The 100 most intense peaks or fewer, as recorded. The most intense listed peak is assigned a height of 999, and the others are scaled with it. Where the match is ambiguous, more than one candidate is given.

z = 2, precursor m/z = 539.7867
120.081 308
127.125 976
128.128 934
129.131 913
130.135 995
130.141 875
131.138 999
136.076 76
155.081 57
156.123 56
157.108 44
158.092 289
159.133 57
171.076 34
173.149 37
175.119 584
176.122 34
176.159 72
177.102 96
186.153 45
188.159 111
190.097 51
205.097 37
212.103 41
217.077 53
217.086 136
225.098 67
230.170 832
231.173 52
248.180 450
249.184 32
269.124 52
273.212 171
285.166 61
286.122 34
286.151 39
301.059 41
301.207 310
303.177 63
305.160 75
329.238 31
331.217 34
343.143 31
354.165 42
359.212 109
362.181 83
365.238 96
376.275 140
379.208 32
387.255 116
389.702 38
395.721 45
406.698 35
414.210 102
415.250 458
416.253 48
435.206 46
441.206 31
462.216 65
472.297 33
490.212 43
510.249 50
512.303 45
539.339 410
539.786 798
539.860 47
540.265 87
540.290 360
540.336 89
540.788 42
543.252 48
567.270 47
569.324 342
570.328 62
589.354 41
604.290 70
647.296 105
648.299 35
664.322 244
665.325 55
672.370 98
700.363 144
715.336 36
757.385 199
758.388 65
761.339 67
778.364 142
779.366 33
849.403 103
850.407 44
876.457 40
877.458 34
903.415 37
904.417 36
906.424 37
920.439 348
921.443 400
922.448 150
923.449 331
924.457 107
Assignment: (tmt)-ANPGMGFR
Reliability: confident
Elemental formula: C44[13C]4H76N13[15N]O12S
Share of listed intensity explained: 72%
Bond coverage: 7 of 7
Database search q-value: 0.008
Order not shown by the fragments: none
Matched peaks:
tag reporter	131.138
tag reporter	130.135
tag reporter	127.125
tag reporter	128.128
tag reporter	129.131
tag reporter	130.141
cleaved tag	230.170
parent++	539.786
y1	175.119
b2	415.250
parent++ isotope	540.290
b4	569.324
b1	301.207
F immonium	120.081
y1-NH3	158.092
y6	664.322
b6	757.385
a1	273.212
b5	700.363
y7	778.364
a2	387.255
y6-NH3	647.296
a5	672.370
internal-GF-CO	177.102
y3-NH3	362.181
y2-NH3	305.160
y7-NH3	761.339
b6 isotope	758.388
b4 isotope	570.328
internal-PG	155.081
y6 isotope	665.325
internal-NPG	269.124
cleaved tag isotope	231.173
y4	510.249
b2 isotope	416.253
y5	567.270
b3	512.303
y1-H2O	157.108
internal-PGMGF	490.212
parent++ 2nd isotope	540.788
internal-NP	212.103
internal-GF	205.097
y6-NH3 isotope	648.299
y1 isotope	176.122
internal-PGM	286.122
y7 isotope	779.366
y3	379.208
internal-PGMG	343.143

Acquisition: The material is from Haliotis discus hannai. Sample conditions: run type: fraction series; material: cerebral ganglion; time of day: 00:00 (group D) and 12:00 (group L) mixed in TMT set. The peptides result from digestion with trypsin. Measured on LTQ FT (HCD).